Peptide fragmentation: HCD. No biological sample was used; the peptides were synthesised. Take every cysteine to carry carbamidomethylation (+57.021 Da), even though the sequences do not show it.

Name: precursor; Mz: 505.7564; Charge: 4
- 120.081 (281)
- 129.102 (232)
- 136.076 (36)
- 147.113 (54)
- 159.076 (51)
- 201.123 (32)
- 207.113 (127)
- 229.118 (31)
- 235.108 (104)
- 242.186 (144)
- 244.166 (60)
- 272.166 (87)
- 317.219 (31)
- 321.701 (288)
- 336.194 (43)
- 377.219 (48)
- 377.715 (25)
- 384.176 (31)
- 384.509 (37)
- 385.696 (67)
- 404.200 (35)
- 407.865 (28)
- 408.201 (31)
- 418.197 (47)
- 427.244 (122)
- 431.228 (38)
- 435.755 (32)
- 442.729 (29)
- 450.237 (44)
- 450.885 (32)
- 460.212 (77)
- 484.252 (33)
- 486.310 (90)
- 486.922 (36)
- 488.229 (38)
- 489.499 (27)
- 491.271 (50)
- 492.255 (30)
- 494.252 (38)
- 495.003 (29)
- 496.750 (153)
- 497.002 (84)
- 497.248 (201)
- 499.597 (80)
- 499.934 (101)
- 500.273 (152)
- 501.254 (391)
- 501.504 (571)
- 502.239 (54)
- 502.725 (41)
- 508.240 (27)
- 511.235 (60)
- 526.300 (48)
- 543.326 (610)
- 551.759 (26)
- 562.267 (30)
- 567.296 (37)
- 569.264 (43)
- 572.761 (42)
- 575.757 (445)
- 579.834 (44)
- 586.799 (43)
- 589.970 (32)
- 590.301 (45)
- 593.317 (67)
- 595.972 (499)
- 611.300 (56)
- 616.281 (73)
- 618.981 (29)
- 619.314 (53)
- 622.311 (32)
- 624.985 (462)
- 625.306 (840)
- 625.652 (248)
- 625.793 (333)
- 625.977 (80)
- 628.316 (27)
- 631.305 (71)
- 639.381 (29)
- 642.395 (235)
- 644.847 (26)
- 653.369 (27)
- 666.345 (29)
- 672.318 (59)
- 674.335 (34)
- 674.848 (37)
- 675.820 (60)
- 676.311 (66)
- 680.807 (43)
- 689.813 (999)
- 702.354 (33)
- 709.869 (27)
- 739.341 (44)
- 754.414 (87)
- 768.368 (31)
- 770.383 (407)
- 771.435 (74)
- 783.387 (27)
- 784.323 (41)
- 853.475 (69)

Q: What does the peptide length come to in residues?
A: 17 amino acid residues.

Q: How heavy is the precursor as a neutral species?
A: It comes to 2018.996 Da, via (m/z − 1.00728) × 4.

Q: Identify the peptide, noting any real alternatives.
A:
1) FSSGRHYWEVEVGNKPK [99%]

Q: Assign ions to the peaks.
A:
689.813 → b11++
625.306 → b16+++
543.326 → y5
501.504 → p-NH3++++
595.972 → y15+++
624.985 → y16+++
575.757 → b9++
501.254 → p-H2O++++
321.701 → y6++
120.081 → F immonium
642.395 → y6
129.102 → y1-H2O
500.273 → y9++
207.113 → a2
427.244 → y8-NH3++
235.108 → b2
272.166 → y5++
754.414 → y7-NH3
460.212 → b11+++
771.435 → y7
616.281 → b10-H2O++
853.475 → y8-NH3
593.317 → y10++
244.166 → y2
511.235 → b8++
672.318 → b6
147.113 → y1
491.271 → y9-H2O++
526.300 → y5-NH3
377.219 → y7-H2O++
418.197 → b7++
450.237 → y11+++
739.341 → b12++
680.807 → b11-H2O++
502.725 → b8-NH3++
674.848 → y11++
384.509 → b9+++ iso1
136.076 → Y immonium
201.123 → int(EV-CO)
435.755 → y8++
229.118 → int(EV)
384.176 → b9+++

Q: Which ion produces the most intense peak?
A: m/z 689.813 is b11++: the first 11 residues (FSSGRHYWEVE), charge 2+.

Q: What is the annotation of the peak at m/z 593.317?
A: The peak at m/z 593.317 is assigned to y10++, which represents the last 10 residues (WEVEVGNKPK), charge 2+.